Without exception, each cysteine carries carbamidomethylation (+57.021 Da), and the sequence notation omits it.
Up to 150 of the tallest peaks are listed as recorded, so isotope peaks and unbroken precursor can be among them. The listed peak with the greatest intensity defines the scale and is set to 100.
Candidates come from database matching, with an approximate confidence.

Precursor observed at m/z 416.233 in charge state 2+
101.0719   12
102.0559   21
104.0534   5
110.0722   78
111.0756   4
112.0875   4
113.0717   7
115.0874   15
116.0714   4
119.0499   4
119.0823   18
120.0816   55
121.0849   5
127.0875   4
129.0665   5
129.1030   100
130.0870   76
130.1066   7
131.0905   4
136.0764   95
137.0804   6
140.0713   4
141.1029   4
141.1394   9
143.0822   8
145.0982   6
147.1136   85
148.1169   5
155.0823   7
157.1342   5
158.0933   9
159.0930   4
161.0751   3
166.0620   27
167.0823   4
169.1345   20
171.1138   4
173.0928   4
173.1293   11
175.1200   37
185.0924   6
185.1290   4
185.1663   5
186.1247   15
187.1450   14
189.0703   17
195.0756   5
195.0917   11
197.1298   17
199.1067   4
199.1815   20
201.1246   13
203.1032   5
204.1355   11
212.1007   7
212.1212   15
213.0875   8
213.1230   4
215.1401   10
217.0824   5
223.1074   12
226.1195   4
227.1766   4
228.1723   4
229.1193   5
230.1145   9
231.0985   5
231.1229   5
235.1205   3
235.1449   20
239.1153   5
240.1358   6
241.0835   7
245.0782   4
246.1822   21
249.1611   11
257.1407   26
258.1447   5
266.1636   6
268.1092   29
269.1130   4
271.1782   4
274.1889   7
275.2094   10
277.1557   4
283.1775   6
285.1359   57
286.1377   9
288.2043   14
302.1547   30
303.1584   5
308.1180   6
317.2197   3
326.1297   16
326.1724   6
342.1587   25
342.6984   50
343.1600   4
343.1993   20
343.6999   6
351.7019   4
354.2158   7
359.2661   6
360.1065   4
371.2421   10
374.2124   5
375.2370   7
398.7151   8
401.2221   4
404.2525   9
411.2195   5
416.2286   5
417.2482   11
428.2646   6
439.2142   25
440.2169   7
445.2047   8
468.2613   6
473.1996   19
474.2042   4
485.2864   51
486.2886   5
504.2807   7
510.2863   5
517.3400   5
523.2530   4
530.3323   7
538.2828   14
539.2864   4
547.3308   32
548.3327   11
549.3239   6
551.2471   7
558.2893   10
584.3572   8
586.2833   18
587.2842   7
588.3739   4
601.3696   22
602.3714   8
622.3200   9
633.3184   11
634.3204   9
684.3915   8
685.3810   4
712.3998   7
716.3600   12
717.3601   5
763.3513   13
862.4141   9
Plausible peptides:
1. FHGMLVK - 98%
Chemical formula: C39H62N10O8S
Intensity explained: 44%
Protein match: Het1p (HET1, A0A1D8PPA5)
Protein positions: 133-139
Protein's organism: Candida albicans
Precursor neutral mass: 830.451 Da
What each peak is:
104.0534	Imm-M
110.0722	Imm-H
111.0756	Imm-H 13C
120.0816	Imm-F
121.0849	Imm-F 13C
129.1030	y1-H2O
130.0870	y1-NH3
130.1066	y1-H2O 13C
131.0905	y1-NH3 13C
147.1136	y1
148.1169	y1 13C
228.1723	y2-H2O
246.1822	y2
257.1407	a2
258.1447	a2 13C
285.1359	b2
286.1377	b2 13C
302.1547	internal-GML
303.1584	internal-GML 13C
326.1297	internal-HGM
342.1587	b3
342.6984	y6++
343.1600	b3 13C
343.1993	y6++ 13C
343.6999	y6++ 13C2
359.2661	y3
401.2221	internal-GMLV
439.2142	internal-HGML
440.2169	internal-HGML 13C
445.2047	a4
473.1996	b4
474.2042	b4 13C
547.3308	y5
548.3327	y5 13C
558.2893	a5
586.2833	b5
587.2842	b5 13C
684.3915	y6

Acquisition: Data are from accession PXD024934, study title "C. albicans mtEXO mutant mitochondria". In terms of species, the sample is from Candida albicans. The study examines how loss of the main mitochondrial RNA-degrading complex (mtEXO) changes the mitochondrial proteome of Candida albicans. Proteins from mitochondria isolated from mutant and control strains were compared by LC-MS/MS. Sample details: material: isolated mitochondria; extract: FASP trypsin digest. Proteolytic enzyme: trypsin. Instrument used: LTQ Orbitrap Elite. Fragmentation used: HCD.